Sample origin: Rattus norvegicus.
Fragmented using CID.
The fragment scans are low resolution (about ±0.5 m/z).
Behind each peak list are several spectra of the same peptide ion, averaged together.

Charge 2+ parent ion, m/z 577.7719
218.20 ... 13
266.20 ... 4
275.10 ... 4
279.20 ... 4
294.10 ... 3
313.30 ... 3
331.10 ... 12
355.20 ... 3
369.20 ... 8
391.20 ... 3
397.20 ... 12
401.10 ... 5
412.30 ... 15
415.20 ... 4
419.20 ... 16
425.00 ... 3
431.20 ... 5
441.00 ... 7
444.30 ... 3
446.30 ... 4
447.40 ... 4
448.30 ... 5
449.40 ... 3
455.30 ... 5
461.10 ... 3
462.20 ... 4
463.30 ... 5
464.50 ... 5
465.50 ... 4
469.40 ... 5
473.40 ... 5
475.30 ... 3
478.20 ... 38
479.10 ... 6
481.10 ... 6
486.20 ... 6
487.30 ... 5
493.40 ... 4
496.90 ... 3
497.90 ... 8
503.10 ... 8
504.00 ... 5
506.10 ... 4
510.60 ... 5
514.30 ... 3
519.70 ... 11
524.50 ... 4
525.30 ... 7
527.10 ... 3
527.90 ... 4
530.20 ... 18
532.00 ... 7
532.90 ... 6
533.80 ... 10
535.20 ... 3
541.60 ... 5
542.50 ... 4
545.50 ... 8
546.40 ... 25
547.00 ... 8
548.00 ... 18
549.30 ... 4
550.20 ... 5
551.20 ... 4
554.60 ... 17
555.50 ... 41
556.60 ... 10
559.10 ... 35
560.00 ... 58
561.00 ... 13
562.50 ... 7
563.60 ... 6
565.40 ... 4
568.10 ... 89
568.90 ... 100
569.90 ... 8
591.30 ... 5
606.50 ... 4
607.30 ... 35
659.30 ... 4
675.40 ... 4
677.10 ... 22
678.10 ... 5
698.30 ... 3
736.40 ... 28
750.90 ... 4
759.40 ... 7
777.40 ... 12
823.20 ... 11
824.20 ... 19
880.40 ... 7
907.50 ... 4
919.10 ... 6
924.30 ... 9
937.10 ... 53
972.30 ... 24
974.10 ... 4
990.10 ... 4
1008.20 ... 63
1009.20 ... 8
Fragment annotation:
218.20: y(2)
331.10: y(3)
478.20: y(4)
607.30: y(5)
736.40: y(6)
823.20: y(7)
412.30: y(7) 2+
880.40: y(8)
275.10: b(2)
419.20: b(4)
548.00: b(5)
677.10: b(6)
824.20: b(7)
937.10: b(8)
1008.20: b(9)
401.10: b(4)-H2O
530.20: b(5)-H2O
568.90: precursor-H2O 2+
479.10: y(4) isotope
678.10: b(6) isotope
1009.20: b(9) isotope
Possible identities:
1) Q(-17.03)YGSEEFLAK (confidence 0.99)
Modifications: cyclisation to pyroglutamate on Q1
Elemental formula: C53H75N11O18
Bond coverage: 8 of 9